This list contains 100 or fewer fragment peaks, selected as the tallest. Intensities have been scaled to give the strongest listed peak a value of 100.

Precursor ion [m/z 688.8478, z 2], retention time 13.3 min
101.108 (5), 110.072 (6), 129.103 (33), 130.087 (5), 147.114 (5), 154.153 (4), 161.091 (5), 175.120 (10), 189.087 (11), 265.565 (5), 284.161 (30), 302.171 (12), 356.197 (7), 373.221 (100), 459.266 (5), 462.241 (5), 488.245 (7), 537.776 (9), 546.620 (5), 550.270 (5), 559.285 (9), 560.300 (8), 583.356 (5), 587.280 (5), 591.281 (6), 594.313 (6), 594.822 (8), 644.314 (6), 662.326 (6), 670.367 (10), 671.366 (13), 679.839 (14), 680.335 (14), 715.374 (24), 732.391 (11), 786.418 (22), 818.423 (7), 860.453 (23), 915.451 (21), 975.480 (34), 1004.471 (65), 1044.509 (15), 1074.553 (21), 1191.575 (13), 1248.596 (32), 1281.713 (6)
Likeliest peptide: KGFEEAGVADPTR [0.99]
Formula: C59H93N17O21
Theoretical neutral mass: 1375.6732 Da
Error: +5.7 ppm
Bond coverage: 10 of 12
Protein: 7-cyano-7-deazaguanine synthase (queC, A0A4V0YQQ3)
Residues: 218-230
Measured neutral mass: 1375.681 Da
Stretches of unproven order: G7-V8, P11-T12
Fragment assignments:
- 101.108: a1
- 175.120: y1
- 356.197: y3-NH3
- 373.221: y3
- 462.241: b4
- 488.245: y4
- 559.285: y5
- 587.280: y11-H2O(2+)
- 591.281: b5
- 644.314: b6-H2O
- 662.326: b6
- 679.839: parent-H2O(2+)
- 680.335: parent-NH3(2+)
- 715.374: y7
- 786.418: y8
- 818.423: b8
- 915.451: y9
- 1004.471: b10
- 1044.509: y10
- 1191.575: y11
- 1248.596: y12

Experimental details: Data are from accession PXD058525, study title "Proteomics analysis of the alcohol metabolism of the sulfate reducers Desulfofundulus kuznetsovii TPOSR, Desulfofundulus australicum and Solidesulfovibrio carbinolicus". Recorded for this sample: material: cells; genotype: wild type; treatment: electron donor: ethanol; dose: 20 mM; medium: sulfate basal medium with cobalt and vitamin B12; time: mid-exponential phase. Proteolysis: trypsin. Fragment spectra were generated by HCD and measured on Orbitrap Exploris 480.